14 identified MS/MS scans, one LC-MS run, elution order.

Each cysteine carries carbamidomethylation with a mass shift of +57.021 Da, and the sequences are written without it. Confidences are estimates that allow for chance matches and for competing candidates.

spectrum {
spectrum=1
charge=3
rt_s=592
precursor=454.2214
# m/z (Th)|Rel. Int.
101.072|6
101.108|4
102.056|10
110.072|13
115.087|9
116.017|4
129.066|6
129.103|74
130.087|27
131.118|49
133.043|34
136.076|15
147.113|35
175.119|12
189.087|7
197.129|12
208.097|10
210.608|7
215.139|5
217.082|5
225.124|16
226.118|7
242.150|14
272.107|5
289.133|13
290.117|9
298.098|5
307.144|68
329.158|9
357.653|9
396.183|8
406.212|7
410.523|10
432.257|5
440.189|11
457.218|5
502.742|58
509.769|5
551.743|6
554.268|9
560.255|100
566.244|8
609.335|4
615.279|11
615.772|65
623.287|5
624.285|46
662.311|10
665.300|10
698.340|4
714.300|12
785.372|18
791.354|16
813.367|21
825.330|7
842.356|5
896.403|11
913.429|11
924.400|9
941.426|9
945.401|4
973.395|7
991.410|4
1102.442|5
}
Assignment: LQDGRPQCVCK 0.99
Modifications: only the fixed ones; Theoretical neutral mass: 1359.6387 Da; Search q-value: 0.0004; Observed mass: 1359.642 Da
Labelled peaks: 560.255 y9^2 | 129.103 y1-H2O | 307.144 y2 | 615.772 y10-NH3^2 | 502.742 y8^2 | 624.285 y10^2 | 147.113 y1 | 133.043 immonium C(cam) | 130.087 y1-NH3 | 225.124 b2-NH3 | 791.354 y6 | 242.150 b2 | 289.133 y2-H2O | 615.279 y10-H2O^2 | 290.117 y2-NH3 | 329.158 internal-DGR | 396.183 y6^2 | 566.244 y4 | 406.212 y3 | 226.118 internal-PQ | 551.743 y9-NH3^2 | 101.072 immonium Q | 457.218 internal-QDGR | 101.108 immonium K

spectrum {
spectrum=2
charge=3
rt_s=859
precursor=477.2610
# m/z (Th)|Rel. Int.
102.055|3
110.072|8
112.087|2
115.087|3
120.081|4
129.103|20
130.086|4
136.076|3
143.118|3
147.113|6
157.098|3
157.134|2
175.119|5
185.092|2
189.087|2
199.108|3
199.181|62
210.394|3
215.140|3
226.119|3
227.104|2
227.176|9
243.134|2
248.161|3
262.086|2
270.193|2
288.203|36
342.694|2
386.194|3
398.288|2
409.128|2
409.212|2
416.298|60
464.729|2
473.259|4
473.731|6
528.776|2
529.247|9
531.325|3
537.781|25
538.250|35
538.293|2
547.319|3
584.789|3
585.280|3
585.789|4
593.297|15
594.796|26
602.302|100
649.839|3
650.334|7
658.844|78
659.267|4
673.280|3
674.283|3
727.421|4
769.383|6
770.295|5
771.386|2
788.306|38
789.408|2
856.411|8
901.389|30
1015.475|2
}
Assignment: IIEEREEDLRK 0.99
Modifications: none; Theoretical neutral mass: 1428.7573 Da; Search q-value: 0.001; Observed mass: 1428.761 Da
Labelled peaks: 602.302 y9^2 | 658.844 y10^2 | 199.181 a2 | 416.298 y3 | 537.781 y8^2 | 129.103 y1-H2O | 593.297 y9-H2O^2 | 227.176 b2 | 650.334 y10-NH3^2 | 147.113 y1 | 473.259 y7^2 | 130.086 y1-NH3 | 649.839 y10-H2O^2 | 531.325 y4 | 102.055 immonium E | 215.140 internal-IE-CO | 528.776 y8-H2O^2 | 270.193 internal-LR | 789.408 y6 | 398.288 y3-H2O | 243.134 internal-IE | 112.087 immonium R-NH3

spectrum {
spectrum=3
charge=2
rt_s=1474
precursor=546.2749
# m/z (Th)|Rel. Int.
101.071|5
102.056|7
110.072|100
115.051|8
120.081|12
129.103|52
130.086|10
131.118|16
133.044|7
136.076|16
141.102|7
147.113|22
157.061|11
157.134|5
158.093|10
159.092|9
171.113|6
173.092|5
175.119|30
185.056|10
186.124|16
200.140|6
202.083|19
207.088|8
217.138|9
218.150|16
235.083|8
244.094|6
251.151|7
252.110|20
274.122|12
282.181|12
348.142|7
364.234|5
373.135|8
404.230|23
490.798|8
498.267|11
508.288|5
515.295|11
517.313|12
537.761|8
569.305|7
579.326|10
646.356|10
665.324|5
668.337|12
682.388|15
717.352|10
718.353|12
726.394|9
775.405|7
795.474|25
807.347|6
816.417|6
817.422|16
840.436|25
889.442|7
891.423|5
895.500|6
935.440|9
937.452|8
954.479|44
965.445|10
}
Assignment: HNNFASFVR 0.99
Modifications: none; Theoretical neutral mass: 1090.5308 Da; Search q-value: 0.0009; Observed mass: 1090.535 Da
Labelled peaks: 110.072 immonium H | 954.479 y8 | 175.119 y1 | 840.436 y7 | 404.230 y3-NH3 | 252.110 b2 | 120.081 immonium F | 158.093 y1-NH3 | 579.326 y5 | 726.394 y6 | 937.452 y8-NH3 | 235.083 b2-NH3 | 537.761 precursor-NH3^2 | 348.142 b3-H2O | 508.288 y4

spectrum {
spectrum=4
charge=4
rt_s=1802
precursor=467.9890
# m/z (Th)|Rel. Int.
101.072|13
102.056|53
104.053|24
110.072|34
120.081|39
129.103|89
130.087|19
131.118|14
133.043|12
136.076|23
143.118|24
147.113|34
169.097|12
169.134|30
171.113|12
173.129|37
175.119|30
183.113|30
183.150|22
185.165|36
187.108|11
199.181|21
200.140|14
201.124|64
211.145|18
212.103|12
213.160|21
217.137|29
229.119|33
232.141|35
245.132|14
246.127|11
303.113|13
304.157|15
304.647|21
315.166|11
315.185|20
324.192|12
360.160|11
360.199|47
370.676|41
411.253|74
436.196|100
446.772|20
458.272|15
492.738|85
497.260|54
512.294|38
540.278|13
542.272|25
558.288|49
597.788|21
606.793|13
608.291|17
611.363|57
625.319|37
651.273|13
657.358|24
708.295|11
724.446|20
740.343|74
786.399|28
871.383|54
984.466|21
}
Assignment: AKDVSGVEVLMDQHQGR 0.99
Modifications: none; Theoretical neutral mass: 1867.9210 Da; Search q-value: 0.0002; Observed mass: 1867.927 Da
Labelled peaks: 436.196 y7^2 | 492.738 y8^2 | 740.343 y6 | 201.124 internal-VE-CO | 497.260 y4 | 871.383 y7 | 102.056 immonium E | 558.288 b6 | 360.199 y3 | 370.676 y6^2 | 625.319 y5 | 185.165 internal-VL-CO | 232.141 y2 | 110.072 immonium H | 229.119 internal-VE | 175.119 y1 | 183.113 b2-NH3 | 217.137 internal-LM-CO | 786.399 b8 | 542.272 y9^2 | 657.358 b7 | 104.053 immonium M | 984.466 y8 | 213.160 internal-VL | 597.788 y10-H2O^2 | 304.647 y5-NH3^2 | 608.291 y5-NH3 | 200.140 b2 | 245.132 internal-LM | 606.793 y10^2 | 540.278 b6-H2O | 101.072 immonium Q | 169.097 internal-VS-H2O | 360.160 internal-LMD | 187.108 internal-VS | 315.166 b3

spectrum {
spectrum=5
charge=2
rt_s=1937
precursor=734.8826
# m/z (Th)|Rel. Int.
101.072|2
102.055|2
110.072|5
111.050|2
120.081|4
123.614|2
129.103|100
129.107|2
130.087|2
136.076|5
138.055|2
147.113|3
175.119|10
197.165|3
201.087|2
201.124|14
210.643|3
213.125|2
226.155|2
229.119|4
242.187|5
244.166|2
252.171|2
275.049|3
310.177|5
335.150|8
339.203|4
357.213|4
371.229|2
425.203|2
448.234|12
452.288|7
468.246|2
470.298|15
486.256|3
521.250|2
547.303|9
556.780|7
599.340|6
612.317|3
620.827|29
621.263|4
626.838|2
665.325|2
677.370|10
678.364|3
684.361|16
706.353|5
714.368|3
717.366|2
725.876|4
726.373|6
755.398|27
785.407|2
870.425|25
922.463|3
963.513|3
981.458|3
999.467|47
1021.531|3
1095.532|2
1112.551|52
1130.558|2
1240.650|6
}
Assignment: DLKLEDAHVICR 0.99
Modifications: only the fixed ones; Theoretical neutral mass: 1467.7504 Da; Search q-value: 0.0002; Observed mass: 1467.751 Da
Labelled peaks: 1112.551 y9 | 999.467 y8 | 620.827 y10^2 | 755.398 y6 | 870.425 y7 | 684.361 y5 | 470.298 b4 | 201.124 a2 | 448.234 y3 | 175.119 y1 | 677.370 y11^2 | 547.303 y4 | 335.150 y2 | 452.288 b4-H2O | 556.780 y9^2 | 726.373 precursor-NH3^2 | 599.340 b5 | 1240.650 y10 | 242.187 internal-LK | 110.072 immonium H | 725.876 precursor-H2O^2 | 357.213 b3 | 339.203 b3-H2O | 229.119 b2 | 714.368 b6 | 1021.531 b9 | 612.317 y10-NH3^2 | 922.463 b8 | 486.256 internal-KLED | 981.458 y8-H2O | 785.407 b7 | 371.229 internal-KLE | 1095.532 y9-NH3 | 102.055 immonium E

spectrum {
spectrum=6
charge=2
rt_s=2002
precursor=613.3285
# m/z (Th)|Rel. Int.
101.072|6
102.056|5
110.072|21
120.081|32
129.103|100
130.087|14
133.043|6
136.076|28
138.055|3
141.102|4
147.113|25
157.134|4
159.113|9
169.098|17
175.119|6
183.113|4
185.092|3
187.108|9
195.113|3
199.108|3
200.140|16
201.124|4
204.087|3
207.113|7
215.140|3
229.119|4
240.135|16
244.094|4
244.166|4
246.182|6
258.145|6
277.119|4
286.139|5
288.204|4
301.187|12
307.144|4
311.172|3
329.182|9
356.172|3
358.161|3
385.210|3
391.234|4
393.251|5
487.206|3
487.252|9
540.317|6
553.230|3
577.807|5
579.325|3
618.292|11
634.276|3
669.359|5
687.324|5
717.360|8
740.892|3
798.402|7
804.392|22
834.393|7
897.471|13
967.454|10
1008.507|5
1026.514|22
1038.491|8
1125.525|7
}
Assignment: AKEVEEFFVK 0.99
Modifications: none; Theoretical neutral mass: 1224.6390 Da; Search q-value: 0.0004; Observed mass: 1224.642 Da
Labelled peaks: 129.103 y1-H2O | 120.081 immonium F | 147.113 y1 | 1026.514 y8 | 200.140 b2 | 130.087 y1-NH3 | 897.471 y7 | 301.187 a3 | 329.182 b3 | 798.402 y6 | 246.182 y2 | 540.317 y4 | 393.251 y3 | 102.056 immonium E | 1008.507 y8-H2O | 669.359 y5 | 577.807 y9^2 | 183.113 b2-NH3 | 311.172 b3-H2O | 487.206 internal-EVEE | 553.230 internal-EEFF | 358.161 internal-EVE

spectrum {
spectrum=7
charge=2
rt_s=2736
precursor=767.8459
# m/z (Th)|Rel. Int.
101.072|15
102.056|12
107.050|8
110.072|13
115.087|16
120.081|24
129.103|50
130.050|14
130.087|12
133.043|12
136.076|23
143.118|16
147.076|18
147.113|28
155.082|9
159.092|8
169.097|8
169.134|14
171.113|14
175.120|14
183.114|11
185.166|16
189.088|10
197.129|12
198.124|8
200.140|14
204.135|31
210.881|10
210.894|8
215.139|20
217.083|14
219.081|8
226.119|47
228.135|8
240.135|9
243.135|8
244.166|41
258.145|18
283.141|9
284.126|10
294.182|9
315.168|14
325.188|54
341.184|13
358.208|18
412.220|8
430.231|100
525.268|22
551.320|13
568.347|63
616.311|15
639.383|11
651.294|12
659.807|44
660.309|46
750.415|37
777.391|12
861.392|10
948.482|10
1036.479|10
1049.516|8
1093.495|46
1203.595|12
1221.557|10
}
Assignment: DTPQGGSEFWPEGK 0.99
Modifications: none; Theoretical neutral mass: 1533.6736 Da; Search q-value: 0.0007; Observed mass: 1533.677 Da
Labelled peaks: 430.231 y4 | 129.103 y1-H2O | 1093.495 y10 | 660.309 y12^2 isotope | 659.807 y12^2 | 204.135 y2 | 147.113 y1 | 120.081 immonium F | 101.072 immonium Q | 616.311 y5 | 217.083 b2 | 315.168 y3-H2O | 130.087 y1-NH3 | 102.056 immonium E | 651.294 y12-NH3^2 | 1221.557 y11 | 284.126 internal-PEG | 189.088 a2 | 1036.479 y9 | 283.141 internal-PQG | 159.092 immonium W | 412.220 y4-H2O

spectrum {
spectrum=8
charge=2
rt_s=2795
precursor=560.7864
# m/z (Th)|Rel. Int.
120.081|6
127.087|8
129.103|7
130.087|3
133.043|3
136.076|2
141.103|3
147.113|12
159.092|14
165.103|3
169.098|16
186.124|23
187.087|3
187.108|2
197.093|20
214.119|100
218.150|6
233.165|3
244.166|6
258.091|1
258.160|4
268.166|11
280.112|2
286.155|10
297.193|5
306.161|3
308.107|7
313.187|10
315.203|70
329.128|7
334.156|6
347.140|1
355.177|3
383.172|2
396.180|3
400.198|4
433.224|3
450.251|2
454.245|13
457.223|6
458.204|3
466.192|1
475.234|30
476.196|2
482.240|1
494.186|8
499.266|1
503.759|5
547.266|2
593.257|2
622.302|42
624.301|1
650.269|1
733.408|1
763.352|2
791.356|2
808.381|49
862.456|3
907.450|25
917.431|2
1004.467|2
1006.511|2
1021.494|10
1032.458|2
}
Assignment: VNVWFCPAK 0.99
Modifications: only the fixed ones; Theoretical neutral mass: 1119.5535 Da; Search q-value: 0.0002; Observed mass: 1119.558 Da
Labelled peaks: 214.119 b2 | 315.203 y3 | 808.381 y6 | 622.302 y5 | 475.234 y4 | 907.450 y7 | 186.124 a2 | 197.093 b2-NH3 | 169.098 internal-PA | 159.092 immonium W | 147.113 y1 | 313.187 b3 | 1021.494 y8 | 286.155 internal-VW | 494.186 internal-WFC | 329.128 internal-CPA | 129.103 y1-H2O | 308.107 internal-FC | 334.156 internal-WF | 218.150 y2 | 457.223 y4-H2O | 120.081 immonium F | 297.193 y3-H2O | 400.198 internal-NVW | 258.160 internal-VW-CO | 458.204 y4-NH3 | 130.087 y1-NH3 | 433.224 internal-VWF | 306.161 internal-WF-CO | 133.043 immonium C(cam) | 141.103 internal-PA-CO | 396.180 y6-NH3^2 | 593.257 internal-VWFC | 1004.467 y8-NH3 | 476.196 internal-FCPA | 280.112 internal-FC-CO | 791.356 y6-NH3 | 547.266 internal-NVWF | 258.091 internal-CP | 482.240 b4-NH3 | 499.266 b4

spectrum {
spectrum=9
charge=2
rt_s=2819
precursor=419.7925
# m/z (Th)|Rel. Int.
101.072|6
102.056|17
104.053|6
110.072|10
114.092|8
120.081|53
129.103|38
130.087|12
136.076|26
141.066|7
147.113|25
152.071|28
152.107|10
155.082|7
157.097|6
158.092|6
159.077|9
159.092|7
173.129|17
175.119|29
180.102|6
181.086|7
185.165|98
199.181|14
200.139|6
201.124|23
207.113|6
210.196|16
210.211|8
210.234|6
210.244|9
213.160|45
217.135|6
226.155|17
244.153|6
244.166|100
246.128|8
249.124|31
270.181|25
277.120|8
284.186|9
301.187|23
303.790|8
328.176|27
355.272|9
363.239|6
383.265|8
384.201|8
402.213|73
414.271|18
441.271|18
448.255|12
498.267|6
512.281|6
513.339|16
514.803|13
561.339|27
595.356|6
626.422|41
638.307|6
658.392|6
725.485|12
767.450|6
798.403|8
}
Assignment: IVLVGLPK 0.99
Modifications: none; Theoretical neutral mass: 837.5688 Da; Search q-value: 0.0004; Observed mass: 837.570 Da
Labelled peaks: 244.166 y2 | 185.165 a2 | 213.160 b2 | 626.422 y6 | 129.103 y1-H2O | 270.181 internal-LVG | 147.113 y1 | 414.271 y4 | 226.155 y2-H2O | 513.339 y5 | 130.087 y1-NH3 | 725.485 y7 | 383.265 internal-LVGL

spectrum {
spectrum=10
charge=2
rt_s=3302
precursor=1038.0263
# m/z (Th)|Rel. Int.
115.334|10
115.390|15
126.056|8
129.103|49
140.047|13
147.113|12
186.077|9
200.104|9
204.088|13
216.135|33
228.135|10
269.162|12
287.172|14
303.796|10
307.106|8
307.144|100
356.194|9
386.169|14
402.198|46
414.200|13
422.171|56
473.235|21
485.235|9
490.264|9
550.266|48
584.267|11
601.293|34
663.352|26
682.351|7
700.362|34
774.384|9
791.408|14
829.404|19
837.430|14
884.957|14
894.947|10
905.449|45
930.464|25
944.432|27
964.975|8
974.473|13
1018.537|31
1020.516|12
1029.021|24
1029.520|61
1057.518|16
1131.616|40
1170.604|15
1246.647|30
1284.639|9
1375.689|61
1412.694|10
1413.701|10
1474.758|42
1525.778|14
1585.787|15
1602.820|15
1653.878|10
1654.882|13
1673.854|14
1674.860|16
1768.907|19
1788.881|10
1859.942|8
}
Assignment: SKADAQVEDLLNQLKDCK 0.99
Modifications: only the fixed ones; Theoretical neutral mass: 2074.0365 Da; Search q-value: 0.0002; Observed mass: 2074.038 Da
Labelled peaks: 307.144 y2 | 1375.689 y11 | 1029.520 precursor-NH3^2 | 422.171 y3 | 129.103 y1-H2O | 550.266 y4 | 402.198 b4 | 905.449 y7 | 1474.758 y12 | 1131.616 y9 | 700.362 b7 | 601.293 b6 | 216.135 b2 | 1018.537 y8 | 1246.647 y10 | 944.432 b9 | 663.352 y5 | 930.464 y16^2 | 1029.021 precursor-H2O^2 | 473.235 b5 | 829.404 b8 | 1768.907 b16 | 1057.518 b10 | 1674.860 y14 isotope | 1602.820 y13 | 1170.604 b11 | 1585.787 y13-NH3 | 1525.778 b14 | 837.430 y14^2 | 884.957 b16^2 | 1673.854 y14 | 791.408 y6 | 287.172 b3 | 386.169 internal-ADAQ | 1654.882 b15 isotope | 414.200 internal-DAQV | 147.113 y1 | 269.162 b3-H2O | 584.267 b6-NH3 | 894.947 y15^2 | 1413.701 b13 isotope | 228.135 internal-QV | 1788.881 y15 | 1653.878 b15 | 1412.694 b13 | 1284.639 b12 | 200.104 internal-AQ | 356.194 internal-LNQ | 774.384 y6-NH3 | 964.975 b17^2 | 682.351 b7-H2O

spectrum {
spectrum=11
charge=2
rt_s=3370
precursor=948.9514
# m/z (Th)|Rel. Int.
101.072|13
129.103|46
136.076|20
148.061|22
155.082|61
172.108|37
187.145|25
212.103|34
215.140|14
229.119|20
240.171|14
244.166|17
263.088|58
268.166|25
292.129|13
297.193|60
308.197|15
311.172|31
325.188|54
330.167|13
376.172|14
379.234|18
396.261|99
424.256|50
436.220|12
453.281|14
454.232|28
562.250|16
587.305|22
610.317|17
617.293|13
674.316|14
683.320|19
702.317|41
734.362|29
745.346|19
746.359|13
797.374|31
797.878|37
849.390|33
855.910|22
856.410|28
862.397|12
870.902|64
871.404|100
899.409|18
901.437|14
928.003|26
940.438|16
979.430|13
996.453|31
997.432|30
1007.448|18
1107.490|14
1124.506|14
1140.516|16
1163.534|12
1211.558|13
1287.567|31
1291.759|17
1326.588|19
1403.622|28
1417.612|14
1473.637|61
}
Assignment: VGPGLGEYQFDKETLDE 0.99
Modifications: none; Theoretical neutral mass: 1895.8789 Da; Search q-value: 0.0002; Observed mass: 1895.888 Da
Labelled peaks: 871.404 y15^2 isotope | 396.261 a5 | 870.902 y15^2 | 1473.637 y12 | 263.088 y2 | 325.188 internal-GPGL | 424.256 b5 | 129.103 a2 | 702.317 b13-NH3^2 | 212.103 internal-GPG | 849.390 y7 | 1287.567 y10 | 996.453 y8 | 311.172 b4 | 734.362 y6 | 454.232 internal-PGLGE | 268.166 internal-PGL | 148.061 y1 | 136.076 immonium Y | 899.409 y16^2 | 610.317 b7 | 940.438 precursor-NH3^2 | 901.437 b9 | 376.172 y3 | 1107.490 y9-NH3 | 1124.506 y9 | 617.293 internal-PGLGEY | 979.430 y8-NH3 | 101.072 immonium Q | 330.167 internal-TLD | 862.397 y15-NH3^2 | 1163.534 b11

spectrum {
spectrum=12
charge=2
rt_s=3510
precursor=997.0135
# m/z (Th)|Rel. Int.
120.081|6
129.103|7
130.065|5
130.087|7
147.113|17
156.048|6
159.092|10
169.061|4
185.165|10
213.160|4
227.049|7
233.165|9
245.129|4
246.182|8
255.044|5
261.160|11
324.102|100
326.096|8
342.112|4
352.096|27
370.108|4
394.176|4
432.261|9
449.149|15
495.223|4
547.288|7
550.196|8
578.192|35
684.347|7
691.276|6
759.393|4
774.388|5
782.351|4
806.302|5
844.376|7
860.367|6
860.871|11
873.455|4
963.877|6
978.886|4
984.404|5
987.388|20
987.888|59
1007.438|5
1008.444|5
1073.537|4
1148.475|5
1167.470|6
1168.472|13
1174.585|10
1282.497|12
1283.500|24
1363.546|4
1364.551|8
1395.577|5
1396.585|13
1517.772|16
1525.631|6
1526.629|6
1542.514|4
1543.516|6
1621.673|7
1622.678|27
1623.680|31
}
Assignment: FLSQPFVTAEVFTGHQGK 0.90
Modifications: none; Theoretical neutral mass: 1992.0105 Da; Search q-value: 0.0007; Observed mass: 1992.012 Da
Labelled peaks: 147.113 y1 | 1517.772 y14 | 261.160 b2 | 1174.585 y11 | 233.165 a2 | 130.087 y1-NH3 | 129.103 y1-H2O | 120.081 immonium F | 774.388 y7 | 1073.537 y10 | 873.455 y8 | 759.393 y14^2

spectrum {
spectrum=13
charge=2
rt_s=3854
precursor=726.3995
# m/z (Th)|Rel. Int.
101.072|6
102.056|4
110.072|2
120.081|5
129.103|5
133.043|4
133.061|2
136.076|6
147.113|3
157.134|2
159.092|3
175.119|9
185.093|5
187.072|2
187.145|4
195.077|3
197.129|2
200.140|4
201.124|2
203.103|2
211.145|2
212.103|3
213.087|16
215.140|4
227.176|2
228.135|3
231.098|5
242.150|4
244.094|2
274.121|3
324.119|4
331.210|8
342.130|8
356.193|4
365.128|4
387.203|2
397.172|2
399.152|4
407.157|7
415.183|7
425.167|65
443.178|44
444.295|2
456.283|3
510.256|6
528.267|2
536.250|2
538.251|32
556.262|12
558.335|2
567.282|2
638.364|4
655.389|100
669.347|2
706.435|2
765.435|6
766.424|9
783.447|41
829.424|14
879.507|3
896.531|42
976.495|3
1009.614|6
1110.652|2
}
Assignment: (pyro)-QTETLLQPNIGVR 0.99
Modifications: cyclisation to pyroglutamate on the N-terminus; Theoretical neutral mass: 1450.7780 Da; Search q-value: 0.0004; Observed mass: 1450.784 Da
Labelled peaks: 655.389 y6 | 425.167 b4-H2O | 443.178 b4 | 896.531 y8 | 783.447 y7 | 538.251 b5-H2O | 213.087 b2 | 556.262 b5 | 766.424 y7-NH3 | 175.119 y1 | 331.210 y3 | 342.130 b3 | 415.183 a4 | 101.072 immonium Q | 1009.614 y9 | 231.098 internal-TE | 185.093 a2 | 102.056 immonium E | 200.140 internal-NI-CO | 187.145 internal-TL-CO | 638.364 y6-NH3 | 215.140 internal-TL | 324.119 b3-H2O | 242.150 internal-LQ | 879.507 y8-NH3 | 212.103 internal-PN | 195.077 b2-H2O | 228.135 internal-NI | 456.283 internal-TLLQ | 197.129 internal-TL-H2O | 528.267 a5 | 669.347 b6 | 203.103 internal-TE-CO | 227.176 internal-LL | 558.335 y5 | 444.295 y4

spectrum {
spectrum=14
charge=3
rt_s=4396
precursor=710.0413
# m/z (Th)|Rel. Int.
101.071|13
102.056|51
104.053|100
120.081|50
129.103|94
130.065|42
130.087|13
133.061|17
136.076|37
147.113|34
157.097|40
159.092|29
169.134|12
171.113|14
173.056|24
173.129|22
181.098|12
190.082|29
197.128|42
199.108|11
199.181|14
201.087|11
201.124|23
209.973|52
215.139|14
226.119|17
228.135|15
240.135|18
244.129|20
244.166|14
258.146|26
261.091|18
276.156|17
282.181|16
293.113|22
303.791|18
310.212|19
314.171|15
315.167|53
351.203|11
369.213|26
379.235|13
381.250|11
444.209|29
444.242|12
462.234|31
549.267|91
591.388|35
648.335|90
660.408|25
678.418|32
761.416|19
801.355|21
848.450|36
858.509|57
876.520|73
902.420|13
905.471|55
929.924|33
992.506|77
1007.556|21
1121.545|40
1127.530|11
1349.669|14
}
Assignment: VPLPALSPTMESGSIVSWEK 0.98
Modifications: none; Theoretical neutral mass: 2127.0922 Da; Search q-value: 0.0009; Observed mass: 2127.102 Da
Labelled peaks: 104.053 immonium M | 129.103 y1-H2O | 549.267 y4 | 648.335 y5 | 992.506 y9 | 876.520 b9 | 858.509 b9-H2O | 905.471 y8 | 102.056 immonium E | 197.128 b2 | 1121.545 y10 | 848.450 y7 | 591.388 b6 | 147.113 y1 | 678.418 b7 | 462.234 y3 | 159.092 immonium W | 258.146 y2-H2O | 369.213 internal-PALS | 660.408 b7-H2O | 201.124 internal-LS | 173.129 internal-LS-CO | 1007.556 b10 | 761.416 y6 | 310.212 b3 | 261.091 internal-ME | 276.156 y2 | 282.181 internal-LPA | 171.113 internal-PT-CO | 1349.669 b14-H2O | 130.087 y1-NH3 | 379.235 internal-PLPA | 181.098 internal-PT-H2O | 169.134 a2 | 199.108 internal-PT

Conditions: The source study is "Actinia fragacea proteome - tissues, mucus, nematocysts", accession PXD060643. In terms of species, the sample is from Actinia fragacea. Conditions of this sample: extract: SDT buffer protein extract, trypsin digest. For digestion, trypsin was used. The peptide ions were fragmented by HCD; the mass spectrometer was Q Exactive HF.